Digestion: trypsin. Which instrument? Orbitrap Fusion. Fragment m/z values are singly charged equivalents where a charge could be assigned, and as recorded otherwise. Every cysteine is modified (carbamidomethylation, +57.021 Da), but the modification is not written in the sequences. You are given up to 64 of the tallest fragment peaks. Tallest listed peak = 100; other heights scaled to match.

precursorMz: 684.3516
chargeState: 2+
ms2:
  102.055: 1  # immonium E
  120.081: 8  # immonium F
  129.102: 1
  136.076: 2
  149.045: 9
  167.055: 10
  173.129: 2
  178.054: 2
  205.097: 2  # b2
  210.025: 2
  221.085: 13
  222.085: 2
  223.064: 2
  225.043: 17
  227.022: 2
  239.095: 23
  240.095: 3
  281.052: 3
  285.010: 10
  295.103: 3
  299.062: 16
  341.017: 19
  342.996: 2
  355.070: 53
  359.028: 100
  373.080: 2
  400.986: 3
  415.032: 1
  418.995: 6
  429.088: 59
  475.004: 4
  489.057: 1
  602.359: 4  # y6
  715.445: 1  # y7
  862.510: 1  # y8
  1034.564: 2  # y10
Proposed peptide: FGEGDFITLGGVR - probable, 90%
PTMs: none; Chemical formula: C62H94N16O19; Calculated monoisotopic mass: 1366.6881 Da; Mass error: +0.4 ppm; Cleavages seen: 5 of 12; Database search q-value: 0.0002; Order taken from the database: F1-G2, G4-D5, T8-R13